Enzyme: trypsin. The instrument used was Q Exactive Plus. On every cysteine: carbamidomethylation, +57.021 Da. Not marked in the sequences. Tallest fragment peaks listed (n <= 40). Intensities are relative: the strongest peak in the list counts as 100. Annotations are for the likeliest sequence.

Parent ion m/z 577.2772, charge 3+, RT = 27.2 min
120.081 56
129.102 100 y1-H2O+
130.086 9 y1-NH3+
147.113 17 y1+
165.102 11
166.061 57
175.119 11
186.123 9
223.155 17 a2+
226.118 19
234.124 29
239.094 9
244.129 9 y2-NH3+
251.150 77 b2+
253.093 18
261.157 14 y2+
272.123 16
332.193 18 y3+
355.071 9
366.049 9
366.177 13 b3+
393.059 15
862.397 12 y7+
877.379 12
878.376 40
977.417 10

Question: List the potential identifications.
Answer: IHDTTGKDCQEIANK
Reliability: 99%
Other possibilities: none close

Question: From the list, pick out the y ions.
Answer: y1, y2, y3 and y7.

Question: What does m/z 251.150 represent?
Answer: m/z 251.150 represents b2+, namely the first 2 residues (IH), charge 1+.

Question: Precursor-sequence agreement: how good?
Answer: theoretical_mz=577.2773; error=-0.2 ppm.

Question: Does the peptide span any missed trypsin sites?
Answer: Missed sites: 1, after K7.